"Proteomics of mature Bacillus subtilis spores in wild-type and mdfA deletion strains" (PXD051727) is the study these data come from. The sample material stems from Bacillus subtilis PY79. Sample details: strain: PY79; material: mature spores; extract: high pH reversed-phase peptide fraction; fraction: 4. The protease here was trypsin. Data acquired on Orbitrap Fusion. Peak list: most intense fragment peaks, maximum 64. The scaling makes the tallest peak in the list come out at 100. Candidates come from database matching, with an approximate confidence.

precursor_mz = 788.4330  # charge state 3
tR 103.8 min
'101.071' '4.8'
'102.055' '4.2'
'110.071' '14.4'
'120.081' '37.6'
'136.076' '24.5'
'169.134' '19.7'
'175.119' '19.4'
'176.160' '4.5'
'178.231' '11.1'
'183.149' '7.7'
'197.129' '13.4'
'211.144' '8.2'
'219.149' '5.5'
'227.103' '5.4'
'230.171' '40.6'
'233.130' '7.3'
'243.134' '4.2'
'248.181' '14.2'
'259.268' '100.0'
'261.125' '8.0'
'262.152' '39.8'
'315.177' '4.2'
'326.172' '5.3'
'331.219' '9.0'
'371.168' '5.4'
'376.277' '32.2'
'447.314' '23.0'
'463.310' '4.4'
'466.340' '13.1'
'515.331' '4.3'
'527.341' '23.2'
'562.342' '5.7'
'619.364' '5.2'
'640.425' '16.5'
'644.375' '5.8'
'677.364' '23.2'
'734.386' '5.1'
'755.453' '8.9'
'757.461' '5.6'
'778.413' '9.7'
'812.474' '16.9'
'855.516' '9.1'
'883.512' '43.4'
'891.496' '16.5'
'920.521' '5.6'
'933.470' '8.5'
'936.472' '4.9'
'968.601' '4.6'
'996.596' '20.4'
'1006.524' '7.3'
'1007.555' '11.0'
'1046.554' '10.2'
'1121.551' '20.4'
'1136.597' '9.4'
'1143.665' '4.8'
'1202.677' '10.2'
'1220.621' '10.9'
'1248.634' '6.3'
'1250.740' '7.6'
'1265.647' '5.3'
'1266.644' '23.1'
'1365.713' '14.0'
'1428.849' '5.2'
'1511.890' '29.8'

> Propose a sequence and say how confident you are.
* (tmt)-TPVIN(deam)GALFVDDLTPYIER (confidence 0.99)

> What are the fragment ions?
883.512 [b7] | 230.171 [tag ion] | 120.081 [imm(F)] | 136.076 [imm(Y)] | 527.341 [b3] | 677.364 [y5] | 996.596 [b8] | 1121.551 [y9] | 175.119 [y1] | 812.474 [b6] | 640.425 [b4] | 891.496 [y7] | 1220.621 [y10] | 778.413 [y6] | 855.516 [a7] | 331.219 [b1] | 755.453 [b5] | 1006.524 [y8] | 1143.665 [b9] | 968.601 [a8] | 102.055 [imm(E)]

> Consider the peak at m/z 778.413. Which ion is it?
The annotation at m/z 778.413 is y6, which stands for the last 6 residues (TPYIER), charge 1+.

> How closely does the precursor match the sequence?
Theoretical m/z 788.4280; mass error +6.3 ppm.